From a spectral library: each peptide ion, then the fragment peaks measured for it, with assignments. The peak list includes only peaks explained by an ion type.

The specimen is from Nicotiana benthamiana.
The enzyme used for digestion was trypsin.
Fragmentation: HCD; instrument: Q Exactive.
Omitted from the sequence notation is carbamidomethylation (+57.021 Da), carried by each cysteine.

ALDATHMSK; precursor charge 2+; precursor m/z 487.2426
> [157.134, 950] a2
> [185.129, 248] b2
> [201.123, 38] int. LD-CO
> [229.118, 66] int. LD
> [234.145, 79] y2
> [239.114, 34] int. TH
> [241.112, 18] int. HM-CO
> [269.106, 59] int. HM
> [300.156, 109] b3
> [310.152, 44] int. ATH
> [337.668, 53] y6++
> [365.186, 96] y3
> [370.154, 42] int. THM
> [395.183, 78] y7++
> [425.178, 178] int. DATH
> [441.190, 25] int. ATHM
> [442.720, 21] y8-H2O++
> [451.724, 129] y8++
> [502.245, 152] y4
> [585.277, 23] y5-H2O
> [603.291, 151] y5
> [609.301, 17] b6
> [656.318, 20] y6-H2O
> [674.329, 250] y6
> [771.345, 122] y7-H2O
> [789.357, 1000] y7
> [827.366, 17] b8
> [902.439, 72] y8
Assignment confidence: 0.99